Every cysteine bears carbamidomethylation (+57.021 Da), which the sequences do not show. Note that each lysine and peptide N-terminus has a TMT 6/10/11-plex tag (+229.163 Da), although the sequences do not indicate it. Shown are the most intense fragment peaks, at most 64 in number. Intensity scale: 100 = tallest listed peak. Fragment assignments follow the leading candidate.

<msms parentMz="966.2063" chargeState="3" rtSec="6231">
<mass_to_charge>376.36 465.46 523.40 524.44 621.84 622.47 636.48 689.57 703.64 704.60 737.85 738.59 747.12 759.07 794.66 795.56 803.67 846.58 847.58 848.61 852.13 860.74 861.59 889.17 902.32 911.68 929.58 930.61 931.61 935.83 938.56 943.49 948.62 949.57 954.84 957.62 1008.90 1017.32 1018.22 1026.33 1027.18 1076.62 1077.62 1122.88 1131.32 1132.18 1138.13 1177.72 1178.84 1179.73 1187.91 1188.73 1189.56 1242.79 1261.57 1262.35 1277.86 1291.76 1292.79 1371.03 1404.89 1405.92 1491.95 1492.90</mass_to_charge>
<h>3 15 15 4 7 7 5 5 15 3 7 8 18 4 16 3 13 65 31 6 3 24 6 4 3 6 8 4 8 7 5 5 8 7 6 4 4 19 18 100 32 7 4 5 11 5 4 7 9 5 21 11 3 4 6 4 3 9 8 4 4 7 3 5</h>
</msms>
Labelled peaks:
y1+: 376.36
y2+: 523.40
y3+: 636.48
y5+: 846.58
y7+: 1076.62
y8+: 1177.72
y9+: 1291.76
y10+: 1404.89
y11+: 1491.95
y18++: 1277.86
b4+: 929.58
b4++: 465.46
b7+: 1242.79
b7++: 621.84
b8+: 1405.92
b8++: 703.64
b9+: 1492.90
b9++: 747.12
b10++: 803.67
b11++: 860.74
b14++: 1026.33
b16++: 1131.32
b17++: 1187.91
b10-H2O++: 794.66
b14-H2O++: 1017.32
b17-H2O++: 1178.84
y2+ M+1: 524.44
y5+ M+1: 847.58
b4+ M+1: 930.61
y7+ M+1: 1077.62
y9+ M+1: 1292.79
Top candidate: LKNDQANYSLNTDDPLIFK
How sure: 99%
Mods: only the fixed ones
Chemical formula: C122[13C]12H213N28[15N]3O39
Precursor mass error: +0.7 ppm
Share of listed intensity explained: 68%
Cleavages seen: 12 of 18
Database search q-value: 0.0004
From protein: Adenosine deaminase (ADA, P00813)
Organism: Homo sapiens
Neutral mass: 2895.597 Da

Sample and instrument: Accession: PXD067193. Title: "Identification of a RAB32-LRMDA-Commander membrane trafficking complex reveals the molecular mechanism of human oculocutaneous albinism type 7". Derived from Homo sapiens. Peptides were generated by digestion with trypsin. For these spectra the fragmentation method was CID. Fragment tolerance: 0.5 m/z.